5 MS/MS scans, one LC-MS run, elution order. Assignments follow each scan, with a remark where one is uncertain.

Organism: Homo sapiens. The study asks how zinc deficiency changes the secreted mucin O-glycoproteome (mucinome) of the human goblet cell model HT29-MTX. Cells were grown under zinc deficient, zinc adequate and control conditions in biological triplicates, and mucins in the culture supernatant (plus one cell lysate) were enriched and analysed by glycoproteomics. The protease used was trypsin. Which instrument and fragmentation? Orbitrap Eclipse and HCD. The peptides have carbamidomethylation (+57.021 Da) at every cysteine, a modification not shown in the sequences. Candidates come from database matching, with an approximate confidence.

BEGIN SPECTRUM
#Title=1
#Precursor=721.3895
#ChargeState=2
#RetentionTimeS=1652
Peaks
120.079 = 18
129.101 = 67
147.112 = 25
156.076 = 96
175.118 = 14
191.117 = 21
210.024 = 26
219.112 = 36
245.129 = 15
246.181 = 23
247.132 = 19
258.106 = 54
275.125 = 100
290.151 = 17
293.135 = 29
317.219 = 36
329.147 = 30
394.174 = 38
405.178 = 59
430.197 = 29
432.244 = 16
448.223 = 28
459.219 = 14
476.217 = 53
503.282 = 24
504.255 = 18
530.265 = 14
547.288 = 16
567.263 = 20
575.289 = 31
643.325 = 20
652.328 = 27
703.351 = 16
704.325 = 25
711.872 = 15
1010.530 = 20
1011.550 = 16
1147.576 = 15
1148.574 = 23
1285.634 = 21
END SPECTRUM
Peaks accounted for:
147.112,y1
317.219,y3
432.244,y4
503.282,y5
1010.530,b11
129.101,y1-H2O
What it could be:
  EKAAAASVPNADGLK	30%
  KEAAAASVPNADGLK	5%
Precursor neutral mass: 1440.764 Da

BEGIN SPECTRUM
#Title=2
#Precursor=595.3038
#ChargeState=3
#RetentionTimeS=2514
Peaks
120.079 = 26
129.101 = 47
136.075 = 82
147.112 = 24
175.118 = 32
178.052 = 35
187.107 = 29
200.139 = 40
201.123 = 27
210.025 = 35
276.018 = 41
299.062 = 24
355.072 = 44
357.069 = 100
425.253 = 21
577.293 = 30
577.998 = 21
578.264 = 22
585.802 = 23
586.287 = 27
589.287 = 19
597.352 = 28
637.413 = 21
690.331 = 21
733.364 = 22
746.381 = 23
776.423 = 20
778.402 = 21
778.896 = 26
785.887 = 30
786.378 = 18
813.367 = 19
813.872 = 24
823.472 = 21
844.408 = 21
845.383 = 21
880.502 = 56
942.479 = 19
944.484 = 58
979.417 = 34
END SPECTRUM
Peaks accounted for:
147.112,y1
944.484,y8
778.896,y14++
129.101,y1-H2O
200.139,a2
What it could be:
  NLENGALQPSDLDRNK	55%
Precursor neutral mass: 1782.890 Da

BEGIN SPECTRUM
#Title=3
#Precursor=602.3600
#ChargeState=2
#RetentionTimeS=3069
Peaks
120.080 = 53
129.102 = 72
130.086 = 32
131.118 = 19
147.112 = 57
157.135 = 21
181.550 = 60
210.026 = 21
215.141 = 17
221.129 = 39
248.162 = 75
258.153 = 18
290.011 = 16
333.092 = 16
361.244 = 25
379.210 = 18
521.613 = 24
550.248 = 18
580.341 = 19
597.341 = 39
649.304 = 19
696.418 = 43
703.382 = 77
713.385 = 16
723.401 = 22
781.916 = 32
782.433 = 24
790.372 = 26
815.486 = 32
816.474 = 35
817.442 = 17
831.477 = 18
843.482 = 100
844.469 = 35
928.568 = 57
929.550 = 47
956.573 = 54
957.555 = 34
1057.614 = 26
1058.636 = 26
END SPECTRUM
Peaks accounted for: no assignments
What it could be: unknown
Precursor neutral mass: 1202.705 Da

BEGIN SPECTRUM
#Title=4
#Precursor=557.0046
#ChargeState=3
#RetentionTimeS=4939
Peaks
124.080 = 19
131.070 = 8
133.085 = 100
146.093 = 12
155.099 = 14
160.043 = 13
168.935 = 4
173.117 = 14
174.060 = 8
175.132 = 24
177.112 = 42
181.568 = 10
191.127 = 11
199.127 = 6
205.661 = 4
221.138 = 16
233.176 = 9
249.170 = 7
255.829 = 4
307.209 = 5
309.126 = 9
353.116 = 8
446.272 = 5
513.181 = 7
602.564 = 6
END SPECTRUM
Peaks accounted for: no assignments
What it could be: no reliable match
Precursor neutral mass: 1667.992 Da

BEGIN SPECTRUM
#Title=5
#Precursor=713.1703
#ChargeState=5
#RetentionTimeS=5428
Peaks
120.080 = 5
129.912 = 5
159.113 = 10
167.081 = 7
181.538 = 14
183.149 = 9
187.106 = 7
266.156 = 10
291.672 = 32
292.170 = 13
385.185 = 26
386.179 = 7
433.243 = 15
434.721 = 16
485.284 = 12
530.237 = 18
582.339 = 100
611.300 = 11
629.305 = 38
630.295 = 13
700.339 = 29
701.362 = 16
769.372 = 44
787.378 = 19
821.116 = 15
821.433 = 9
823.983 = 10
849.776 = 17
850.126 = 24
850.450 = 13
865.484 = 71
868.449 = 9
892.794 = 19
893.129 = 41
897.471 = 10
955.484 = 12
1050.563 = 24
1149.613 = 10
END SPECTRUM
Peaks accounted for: no assignments
What it could be: no reliable match
Precursor neutral mass: 3560.815 Da